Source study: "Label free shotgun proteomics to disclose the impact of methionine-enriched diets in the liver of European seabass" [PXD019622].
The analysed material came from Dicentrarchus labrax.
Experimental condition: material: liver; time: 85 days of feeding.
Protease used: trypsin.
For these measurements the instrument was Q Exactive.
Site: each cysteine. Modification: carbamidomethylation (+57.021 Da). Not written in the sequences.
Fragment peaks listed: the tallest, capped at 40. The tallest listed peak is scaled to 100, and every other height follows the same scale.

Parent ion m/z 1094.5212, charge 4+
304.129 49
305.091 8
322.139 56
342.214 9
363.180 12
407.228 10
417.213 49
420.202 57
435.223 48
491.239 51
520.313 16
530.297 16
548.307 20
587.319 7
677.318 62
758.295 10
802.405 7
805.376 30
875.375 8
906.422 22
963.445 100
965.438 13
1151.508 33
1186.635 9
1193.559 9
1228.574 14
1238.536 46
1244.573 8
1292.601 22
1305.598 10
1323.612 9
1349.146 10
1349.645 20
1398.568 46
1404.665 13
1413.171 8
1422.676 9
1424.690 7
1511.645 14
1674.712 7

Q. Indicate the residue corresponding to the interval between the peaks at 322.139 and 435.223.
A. Here the gap is 113.084, a match for leucine or isoleucine (L/I) with its residue mass of 113.084.

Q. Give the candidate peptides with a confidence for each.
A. GYTLIGSQSDATEVQQLQATGRPLWYICSGMGTQWAGMGR (confidence 0.99)

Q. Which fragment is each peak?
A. 363.180 is y3; 420.202 is y4; 491.239 is y5; 677.318 is y6; 805.376 is y7; 906.422 is y8; 963.445 is y9; 1151.508 is y11; 1238.536 is y12; 1398.568 is y13; 1511.645 is y14; 1674.712 is y15; 1228.574 is y22²⁺; 1292.601 is y23²⁺; 1349.146 is y24²⁺; 1413.171 is y25²⁺; 322.139 is b3; 435.223 is b4; 548.307 is b5; 1323.612 is b13; 1422.676 is b14; 304.129 is b3-H2O; 417.213 is b4-H2O; 530.297 is b5-H2O; 587.319 is b6-H2O; 802.405 is b8-H2O; 1305.598 is b13-H2O; 1404.665 is b14-H2O; 407.228 is a4; 520.313 is a5; 305.091 is int. CSG; 1349.645 is y24²⁺ M+1